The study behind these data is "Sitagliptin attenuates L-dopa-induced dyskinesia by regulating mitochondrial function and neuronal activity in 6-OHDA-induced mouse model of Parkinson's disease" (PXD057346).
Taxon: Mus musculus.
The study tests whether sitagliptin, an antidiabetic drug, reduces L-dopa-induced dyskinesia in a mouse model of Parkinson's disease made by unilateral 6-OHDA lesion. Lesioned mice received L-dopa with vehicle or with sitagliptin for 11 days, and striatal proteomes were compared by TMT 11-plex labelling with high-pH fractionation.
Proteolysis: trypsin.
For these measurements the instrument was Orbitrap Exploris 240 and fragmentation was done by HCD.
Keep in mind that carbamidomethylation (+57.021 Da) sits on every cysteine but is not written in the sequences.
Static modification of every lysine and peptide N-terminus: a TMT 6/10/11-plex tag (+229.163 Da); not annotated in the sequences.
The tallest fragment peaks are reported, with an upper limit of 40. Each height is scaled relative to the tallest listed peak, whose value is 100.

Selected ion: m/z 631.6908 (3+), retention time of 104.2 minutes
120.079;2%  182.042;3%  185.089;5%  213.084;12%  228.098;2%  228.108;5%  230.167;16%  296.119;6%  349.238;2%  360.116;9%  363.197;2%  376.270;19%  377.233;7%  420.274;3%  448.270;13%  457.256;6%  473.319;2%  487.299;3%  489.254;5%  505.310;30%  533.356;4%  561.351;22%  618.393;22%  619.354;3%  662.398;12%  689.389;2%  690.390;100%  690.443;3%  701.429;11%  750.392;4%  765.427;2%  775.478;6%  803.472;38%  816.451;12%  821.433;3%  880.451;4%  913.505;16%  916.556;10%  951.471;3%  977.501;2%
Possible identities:
  FALEILPDM[Oxidation]LEK: 99%
PTMs: oxidation on M9 | Matched intensity: 91% | Bonds covered: 11 of 11 | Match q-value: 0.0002 | Protein: Interleukin-1 receptor accessory protein-like 1 (Il1rapl1, P59823) | Protein's organism: Mus musculus | Measured neutral mass: 1892.051 Da
Fragment assignments:
120.079;2%(imm. F)  182.042;3%(unknown)  185.089;5%(int PD-CO)  213.084;12%(int PD)  228.098;2%(unknown)  228.108;5%(unknown)  230.167;16%(tag ion)  296.119;6%(unknown)  349.238;2%(a1)  360.116;9%(int PDM[Oxidation])  363.197;2%(unknown)  376.270;19%(y1)  377.233;7%(b1)  420.274;3%(a2)  448.270;13%(b2)  457.256;6%(y6-CH4SO^2+)  473.319;2%(unknown)  487.299;3%(y2-H2O)  489.254;5%(y6^2+)  505.310;30%(y2)  533.356;4%(a3)  561.351;22%(b3)  618.393;22%(y3)  619.354;3%(unknown)  662.398;12%(a4)  689.389;2%(unknown)  690.390;100%(b4)  690.443;3%(unknown)  701.429;11%(y4-CH4SO)  750.392;4%(unknown)  765.427;2%(y4)  775.478;6%(a5)  803.472;38%(b5)  816.451;12%(y5-CH4SO)  821.433;3%(unknown)  880.451;4%(y5)  913.505;16%(y6-CH4SO)  916.556;10%(b6)  951.471;3%(unknown)  977.501;2%(y6)